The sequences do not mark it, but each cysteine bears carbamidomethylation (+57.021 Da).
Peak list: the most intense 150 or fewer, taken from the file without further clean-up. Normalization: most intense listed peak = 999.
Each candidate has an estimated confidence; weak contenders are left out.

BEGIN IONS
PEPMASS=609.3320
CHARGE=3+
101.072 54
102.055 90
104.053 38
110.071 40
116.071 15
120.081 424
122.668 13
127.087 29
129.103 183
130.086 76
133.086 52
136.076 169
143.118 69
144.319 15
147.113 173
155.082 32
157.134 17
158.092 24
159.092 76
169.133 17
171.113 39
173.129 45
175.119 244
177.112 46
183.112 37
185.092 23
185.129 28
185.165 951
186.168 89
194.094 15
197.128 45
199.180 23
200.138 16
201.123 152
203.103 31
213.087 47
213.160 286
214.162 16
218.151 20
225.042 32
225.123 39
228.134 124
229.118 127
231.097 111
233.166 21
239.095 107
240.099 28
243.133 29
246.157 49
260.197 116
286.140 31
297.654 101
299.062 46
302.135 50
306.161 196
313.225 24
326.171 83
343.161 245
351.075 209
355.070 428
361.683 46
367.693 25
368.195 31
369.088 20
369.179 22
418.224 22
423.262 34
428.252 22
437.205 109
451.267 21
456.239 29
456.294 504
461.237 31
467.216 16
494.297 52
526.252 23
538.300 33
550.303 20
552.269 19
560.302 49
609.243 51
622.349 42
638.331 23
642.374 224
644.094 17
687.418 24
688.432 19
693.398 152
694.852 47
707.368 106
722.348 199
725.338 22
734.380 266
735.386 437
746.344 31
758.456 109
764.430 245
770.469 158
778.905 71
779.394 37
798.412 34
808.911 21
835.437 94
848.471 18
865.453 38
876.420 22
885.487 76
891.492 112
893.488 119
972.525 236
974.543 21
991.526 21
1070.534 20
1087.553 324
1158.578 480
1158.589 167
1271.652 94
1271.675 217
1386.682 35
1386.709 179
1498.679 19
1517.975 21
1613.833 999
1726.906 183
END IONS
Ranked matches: {"VLGGLDLADSDKWPIAR": "99%"}
Calculated monoisotopic mass: 1824.9734 Da
Share of listed intensity explained: 48%
Bond coverage: 15 of 16
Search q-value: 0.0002
Protein: Translation initiation factor, putative (Tb05.26K5.1010, Q57ZT3)
Location: 268-284
Taxon: Trypanosoma brucei
Observed mass: 1824.974 Da
Residues whose order the peaks leave open: G4-L5
Annotation: internal LG-CO 143.118; internal LA-CO 157.134; y1-NH3+ 158.092; immonium W 159.092; internal LG 171.113; y1+ 175.119; internal LA 185.129; a2+ 185.165; a2+ M+1 186.168; internal LD-CO 201.123; b2+ 213.160; b2+ M+1 214.162; internal LGG 228.134; internal LD 229.118; y2+ 246.157; internal GLD 286.140; internal GGLD 343.161; y4+ 456.294; y5+ 642.374; b14++ 734.380; y6+ 770.469; y14++ 778.905; y15-H2O++ 798.412; y7+ 885.487; y8+ 972.525; y9-NH3+ 1070.534; y9+ 1087.553; y10+ 1158.589; y11+ 1271.675; y12+ 1386.709; y15+ 1613.833; y16+ 1726.906

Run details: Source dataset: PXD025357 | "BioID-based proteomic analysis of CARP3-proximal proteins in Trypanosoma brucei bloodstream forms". Sample source (organism): Trypanosoma brucei. The digest was prepared with trypsin. Instrument = Q Exactive. Charge deconvolution was applied to those fragments whose charge was readable.